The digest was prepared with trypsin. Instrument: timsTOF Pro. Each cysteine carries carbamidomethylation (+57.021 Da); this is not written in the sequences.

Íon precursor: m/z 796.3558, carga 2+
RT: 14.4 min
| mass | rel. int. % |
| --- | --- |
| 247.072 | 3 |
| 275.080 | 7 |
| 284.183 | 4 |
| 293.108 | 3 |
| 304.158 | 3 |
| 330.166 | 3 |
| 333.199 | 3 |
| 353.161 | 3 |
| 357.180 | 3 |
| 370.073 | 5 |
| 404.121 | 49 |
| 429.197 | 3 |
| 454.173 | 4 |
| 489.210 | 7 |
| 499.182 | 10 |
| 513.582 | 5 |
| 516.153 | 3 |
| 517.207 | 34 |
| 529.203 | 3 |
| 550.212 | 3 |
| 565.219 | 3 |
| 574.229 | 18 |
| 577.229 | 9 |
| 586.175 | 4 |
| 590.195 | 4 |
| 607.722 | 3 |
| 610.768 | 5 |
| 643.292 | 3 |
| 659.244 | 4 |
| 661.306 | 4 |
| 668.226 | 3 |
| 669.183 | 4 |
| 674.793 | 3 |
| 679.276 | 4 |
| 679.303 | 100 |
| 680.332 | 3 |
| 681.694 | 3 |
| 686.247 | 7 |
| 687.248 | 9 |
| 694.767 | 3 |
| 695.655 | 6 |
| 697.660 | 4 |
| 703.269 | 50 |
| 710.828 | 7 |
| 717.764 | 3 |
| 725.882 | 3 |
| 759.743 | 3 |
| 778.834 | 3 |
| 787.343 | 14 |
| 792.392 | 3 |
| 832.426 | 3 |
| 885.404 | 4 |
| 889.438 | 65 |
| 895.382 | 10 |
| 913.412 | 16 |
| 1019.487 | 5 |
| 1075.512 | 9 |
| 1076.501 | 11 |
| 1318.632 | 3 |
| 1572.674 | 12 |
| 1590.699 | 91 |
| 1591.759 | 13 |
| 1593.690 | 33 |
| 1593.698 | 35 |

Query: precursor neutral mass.
Take the m/z, subtract 1.00728, multiply what remains by 2, and you get 1590.697 Da.

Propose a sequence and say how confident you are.
CNELGEPIPYDER
Match probability: 0.99
Close rivals: nothing close

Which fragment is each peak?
{"275.08": "b2", "304.16": "y2", "404.12": "b3", "429.20": "internal-ELGE", "489.21": "a4", "517.21": "b4", "565.22": "y4-NH3", "574.23": "b5", "679.30": "y5", "686.25": "b6-NH3", "703.27": "b6", "787.34": "precursor-H2O 2+", "792.39": "y6", "889.44": "y7", "895.38": "b8-H2O", "913.41": "b8", "1075.51": "y9"}